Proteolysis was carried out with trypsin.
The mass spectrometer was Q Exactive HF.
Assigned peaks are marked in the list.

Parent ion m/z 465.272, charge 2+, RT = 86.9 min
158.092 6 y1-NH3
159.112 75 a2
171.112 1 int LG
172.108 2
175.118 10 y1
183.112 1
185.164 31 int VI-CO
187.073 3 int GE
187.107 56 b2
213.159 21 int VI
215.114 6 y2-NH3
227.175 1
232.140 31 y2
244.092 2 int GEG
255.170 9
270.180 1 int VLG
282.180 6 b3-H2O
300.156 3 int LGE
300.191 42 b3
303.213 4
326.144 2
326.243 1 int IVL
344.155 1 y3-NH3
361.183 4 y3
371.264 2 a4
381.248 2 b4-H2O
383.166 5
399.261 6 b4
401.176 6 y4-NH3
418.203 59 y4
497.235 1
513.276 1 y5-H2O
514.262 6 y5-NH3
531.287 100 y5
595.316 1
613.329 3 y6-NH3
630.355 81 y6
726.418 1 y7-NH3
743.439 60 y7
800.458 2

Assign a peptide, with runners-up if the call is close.
SVIVLGEGR
Match confidence: confident

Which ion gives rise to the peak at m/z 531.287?
The m/z 531.287 peak is y5, meaning the last 5 residues (LGEGR), charge 1+.

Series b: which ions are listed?
b2, b3 and b4.

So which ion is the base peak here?
m/z 531.287 is identified as y5, representing the last 5 residues (LGEGR), charge 1+.